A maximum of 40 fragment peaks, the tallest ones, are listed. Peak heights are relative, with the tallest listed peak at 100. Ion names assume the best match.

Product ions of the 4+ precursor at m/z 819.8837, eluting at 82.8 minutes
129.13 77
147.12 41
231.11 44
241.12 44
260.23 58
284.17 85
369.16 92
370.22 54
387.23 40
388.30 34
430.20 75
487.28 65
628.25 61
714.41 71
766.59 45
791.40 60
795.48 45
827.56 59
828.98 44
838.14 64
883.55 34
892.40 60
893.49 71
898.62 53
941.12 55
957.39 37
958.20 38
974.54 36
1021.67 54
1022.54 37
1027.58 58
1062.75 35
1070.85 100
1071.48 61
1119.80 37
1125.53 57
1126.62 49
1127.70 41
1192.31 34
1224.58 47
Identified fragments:
y1 +K: 147.12
y2 +I: 260.23
y4 +VQ: 487.28
y13(2+): 828.98
y14(2+) +E: 893.49
y15(2+) +Q: 957.39
y17(2+) +PE: 1070.85
y17(3+): 714.41
y19(2+) +QD: 1192.31
y20(3+) +K: 838.14
b3 +EEQ: 387.23
y1-H2O: 129.13
a2: 231.11
parent-H3PO4(4+): 795.48
Candidate sequences:
- EEQVS[Phospho]IKQDPEQEERQHDQFNDVQIK 99%
Theoretical neutral mass: 3275.4732 Da
Cleavages seen: 10 of 25
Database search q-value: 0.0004
From protein: Cell division control protein 3 (CDC3, P32457)
Position in protein: 5-30
Organism: Saccharomyces cerevisiae

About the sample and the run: Organism(s): Saccharomyces cerevisiae. The proteins were cleaved with trypsin. Source instrument: Orbitrap Fusion Lumos. Fragment m/z values are accurate only to about 0.5.